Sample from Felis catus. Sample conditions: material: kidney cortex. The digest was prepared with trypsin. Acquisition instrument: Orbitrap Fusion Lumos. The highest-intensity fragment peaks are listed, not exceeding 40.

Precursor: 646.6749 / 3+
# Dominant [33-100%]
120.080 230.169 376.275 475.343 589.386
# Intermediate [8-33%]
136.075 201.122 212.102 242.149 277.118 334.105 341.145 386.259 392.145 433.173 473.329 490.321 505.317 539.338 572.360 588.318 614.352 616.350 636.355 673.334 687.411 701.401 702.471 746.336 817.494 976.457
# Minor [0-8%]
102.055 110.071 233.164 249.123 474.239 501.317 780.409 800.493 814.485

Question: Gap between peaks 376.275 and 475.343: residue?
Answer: Here the gap is 99.068, a match for valine (V) with its residue mass of 99.068.

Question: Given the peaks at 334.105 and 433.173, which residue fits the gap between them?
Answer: Gap: 99.068 | Match: valine (V) | Residue mass: 99.068

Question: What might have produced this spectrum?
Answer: ADM[+15.9949]VIEAVFEDLNVK[+229.1629] 99%

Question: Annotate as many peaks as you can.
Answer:
y1	376.275
y2	475.343
y3	589.386
y4	702.471
y5	817.494
b3	334.105
b4	433.173
b7	746.336
y3-NH3	572.360
int FE-CO	249.123
int FE	277.118
int FED	392.145
immonium E	102.055
immonium F	120.080
tag ion	230.169